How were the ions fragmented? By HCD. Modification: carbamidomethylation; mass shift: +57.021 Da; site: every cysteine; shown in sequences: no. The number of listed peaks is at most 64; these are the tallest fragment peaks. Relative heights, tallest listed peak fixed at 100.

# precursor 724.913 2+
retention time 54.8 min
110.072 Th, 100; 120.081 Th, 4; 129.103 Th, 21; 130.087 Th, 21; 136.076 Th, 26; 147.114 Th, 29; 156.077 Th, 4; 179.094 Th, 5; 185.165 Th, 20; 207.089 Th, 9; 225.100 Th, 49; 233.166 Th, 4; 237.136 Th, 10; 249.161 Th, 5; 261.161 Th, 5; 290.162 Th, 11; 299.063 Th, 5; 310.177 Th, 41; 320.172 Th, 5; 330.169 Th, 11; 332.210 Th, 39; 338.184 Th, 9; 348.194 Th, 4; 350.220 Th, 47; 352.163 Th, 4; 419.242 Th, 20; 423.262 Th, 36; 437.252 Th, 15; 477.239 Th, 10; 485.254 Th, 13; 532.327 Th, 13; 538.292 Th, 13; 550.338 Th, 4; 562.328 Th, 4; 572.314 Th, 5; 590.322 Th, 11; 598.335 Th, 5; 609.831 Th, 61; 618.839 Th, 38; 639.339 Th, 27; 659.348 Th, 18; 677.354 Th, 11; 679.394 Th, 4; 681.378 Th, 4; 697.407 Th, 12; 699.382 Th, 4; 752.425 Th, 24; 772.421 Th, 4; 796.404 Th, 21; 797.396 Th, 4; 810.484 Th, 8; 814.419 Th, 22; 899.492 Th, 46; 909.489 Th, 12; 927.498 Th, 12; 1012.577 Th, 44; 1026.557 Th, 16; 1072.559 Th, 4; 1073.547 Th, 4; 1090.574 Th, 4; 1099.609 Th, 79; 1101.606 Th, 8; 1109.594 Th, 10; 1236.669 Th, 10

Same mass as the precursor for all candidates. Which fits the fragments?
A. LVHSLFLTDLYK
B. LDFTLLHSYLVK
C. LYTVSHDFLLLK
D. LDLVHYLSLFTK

A (LVHSLFLTDLYK).

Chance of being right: 99%
Fragment assignments: 110.072 is immonium H, 1099.609 is y9, 609.831 is y10-H2O++, 225.100 is int HS, 350.220 is b3, 899.492 is y7, 1012.577 is y8, 310.177 is y2, 332.210 is b3-H2O, 618.839 is y10++, 423.262 is y3, 147.114 is y1, 639.339 is y5, 136.076 is immonium Y, 752.425 is y6, 129.103 is y1-H2O, 130.087 is y1-NH3, 419.242 is b4-H2O, 185.165 is a2, 437.252 is b4, 532.327 is b5-H2O, 538.292 is y4, 485.254 is int HSLF, 697.407 is b6, 330.169 is int LTD, 237.136 is int VH, 1236.669 is y10, 477.239 is int FLTD, 207.089 is int HS-H2O, 338.184 is int HSL, 810.484 is b7, 320.172 is int HSL-H2O, 261.161 is int LF, 679.394 is b6-H2O, 120.081 is immonium F, 348.194 is int SLF, 233.166 is int LF-CO, 550.338 is b5